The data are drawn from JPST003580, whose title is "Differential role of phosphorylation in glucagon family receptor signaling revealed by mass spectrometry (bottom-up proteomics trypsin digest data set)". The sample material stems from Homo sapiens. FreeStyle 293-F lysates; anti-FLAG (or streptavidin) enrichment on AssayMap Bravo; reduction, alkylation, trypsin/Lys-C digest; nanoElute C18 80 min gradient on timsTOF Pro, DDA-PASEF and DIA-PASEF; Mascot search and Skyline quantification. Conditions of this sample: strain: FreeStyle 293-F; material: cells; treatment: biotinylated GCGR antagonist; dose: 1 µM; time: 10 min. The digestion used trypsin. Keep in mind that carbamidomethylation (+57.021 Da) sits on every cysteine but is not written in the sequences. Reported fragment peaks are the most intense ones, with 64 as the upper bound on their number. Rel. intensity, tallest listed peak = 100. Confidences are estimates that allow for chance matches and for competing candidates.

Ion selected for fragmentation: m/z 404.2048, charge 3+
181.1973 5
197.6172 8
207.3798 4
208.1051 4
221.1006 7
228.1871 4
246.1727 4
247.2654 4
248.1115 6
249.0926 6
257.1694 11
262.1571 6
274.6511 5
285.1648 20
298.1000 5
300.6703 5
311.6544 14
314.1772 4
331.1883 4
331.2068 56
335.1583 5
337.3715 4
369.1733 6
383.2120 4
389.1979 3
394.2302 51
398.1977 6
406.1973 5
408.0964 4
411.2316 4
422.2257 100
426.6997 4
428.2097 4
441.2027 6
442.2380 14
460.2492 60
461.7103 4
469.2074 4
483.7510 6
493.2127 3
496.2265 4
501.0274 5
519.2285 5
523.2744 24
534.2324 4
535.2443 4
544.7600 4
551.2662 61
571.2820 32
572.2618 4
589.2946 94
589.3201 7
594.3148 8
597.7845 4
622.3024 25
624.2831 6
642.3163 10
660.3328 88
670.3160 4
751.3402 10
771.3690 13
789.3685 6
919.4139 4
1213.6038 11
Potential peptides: {"RQHEAEEGVR": "99%"}
Modifications: none; Precursor error: +6.2 ppm; Bond coverage: 7 of 9; Organism: Homo sapiens
Annotated peaks:
m/z 331.21: y3
m/z 460.25: y4
m/z 589.29: y5
m/z 660.33: y6
m/z 789.37: y7
m/z 285.16: b2
m/z 422.23: b3
m/z 551.27: b4
m/z 622.30: b5
m/z 311.65: b5²⁺
m/z 751.34: b6
m/z 469.21: b8²⁺
m/z 314.18: y3-NH3
m/z 442.24: y4-H2O
m/z 571.28: y5-H2O
m/z 572.26: y5-NH3
m/z 642.32: y6-H2O
m/z 519.23: y9-NH3²⁺
m/z 257.17: a2
m/z 394.23: a3
m/z 523.27: a4
m/z 398.20: precursor-H2O³⁺